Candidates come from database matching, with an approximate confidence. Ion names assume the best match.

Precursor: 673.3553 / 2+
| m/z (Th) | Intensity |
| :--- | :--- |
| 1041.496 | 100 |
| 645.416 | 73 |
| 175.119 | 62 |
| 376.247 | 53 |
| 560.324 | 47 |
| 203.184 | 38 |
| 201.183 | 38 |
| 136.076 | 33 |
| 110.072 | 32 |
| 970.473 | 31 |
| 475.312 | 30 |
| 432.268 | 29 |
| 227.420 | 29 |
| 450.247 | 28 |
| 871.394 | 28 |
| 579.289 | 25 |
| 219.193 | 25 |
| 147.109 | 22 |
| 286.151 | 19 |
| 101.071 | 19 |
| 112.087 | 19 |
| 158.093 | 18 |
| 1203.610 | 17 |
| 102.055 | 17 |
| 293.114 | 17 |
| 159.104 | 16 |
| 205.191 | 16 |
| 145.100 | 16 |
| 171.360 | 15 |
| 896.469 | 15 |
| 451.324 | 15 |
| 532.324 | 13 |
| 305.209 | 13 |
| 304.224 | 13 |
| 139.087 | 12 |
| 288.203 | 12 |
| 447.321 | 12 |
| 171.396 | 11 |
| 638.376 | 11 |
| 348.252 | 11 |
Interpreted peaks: 101.071 = imm. Q, 102.055 = imm. E, 112.087 = imm. R-NH3, 136.076 = imm. Y, 158.093 = y1-NH3, 175.119 = y1, 286.151 = y2-NH3, 348.252 = a1, 376.247 = b1, 447.321 = a2, 450.247 = y3, 475.312 = b2, 579.289 = y4, 638.376 = b3, 871.394 = y6, 896.469 = b5, 970.473 = y7
Leading candidate: [iTRAQ8plex]-AVYEEFQR
Confidence: confident
Close rivals: none found
PTMs: an iTRAQ 8-plex tag on the N-terminus
Calculated mass: 1344.6981 Da
Mass error: -1.5 ppm
Share of listed intensity explained: 41%
Bonds covered: 6 of 7
Neutral mass: 1344.696 Da

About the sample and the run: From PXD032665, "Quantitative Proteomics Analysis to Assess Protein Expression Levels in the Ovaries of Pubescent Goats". The sample is from Capra hircus. Sample conditions: strain: Anhui white goat; material: ovary; itraq mix: prepubertal and pubertal ovaries. The proteins underwent trypsin digestion. Tandem mass spectra were obtained on Q Exactive HF.